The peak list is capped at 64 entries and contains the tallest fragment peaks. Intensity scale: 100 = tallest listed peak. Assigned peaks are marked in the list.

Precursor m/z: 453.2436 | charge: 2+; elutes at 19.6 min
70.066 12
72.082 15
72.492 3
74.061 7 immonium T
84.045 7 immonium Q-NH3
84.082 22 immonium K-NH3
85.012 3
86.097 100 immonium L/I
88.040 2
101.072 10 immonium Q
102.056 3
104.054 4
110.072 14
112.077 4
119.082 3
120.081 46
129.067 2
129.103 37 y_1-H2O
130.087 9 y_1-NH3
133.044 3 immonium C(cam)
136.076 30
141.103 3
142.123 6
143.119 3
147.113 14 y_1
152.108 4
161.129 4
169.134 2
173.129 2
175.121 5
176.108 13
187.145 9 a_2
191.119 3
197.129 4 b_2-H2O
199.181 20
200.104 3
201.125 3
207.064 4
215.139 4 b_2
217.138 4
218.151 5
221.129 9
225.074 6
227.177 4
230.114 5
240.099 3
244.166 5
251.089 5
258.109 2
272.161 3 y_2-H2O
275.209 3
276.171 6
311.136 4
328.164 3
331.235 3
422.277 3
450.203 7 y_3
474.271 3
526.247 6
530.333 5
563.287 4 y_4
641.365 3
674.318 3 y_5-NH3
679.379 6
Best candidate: LTQIC[+57.0215]E[+14.0157]K
Confidence: 0.60
Neutral mass: 904.473 Da

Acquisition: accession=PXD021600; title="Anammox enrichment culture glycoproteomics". The study covers Candidatus Kuenenia stuttgartensis and Candidatus Brocadia sapporoensis. Bead-beating lysis, TCA precipitation, reduction/alkylation, trypsin digestion, HLB desalting, optional ZIC glycopeptide enrichment or in-gel digestion; nanoLC C18 on Q Exactive Plus, DDA top10 (MS2 17K or 140K resolution). Sample conditions: material: enrichment culture biomass. enzyme=trypsin. Fragmentation by HCD.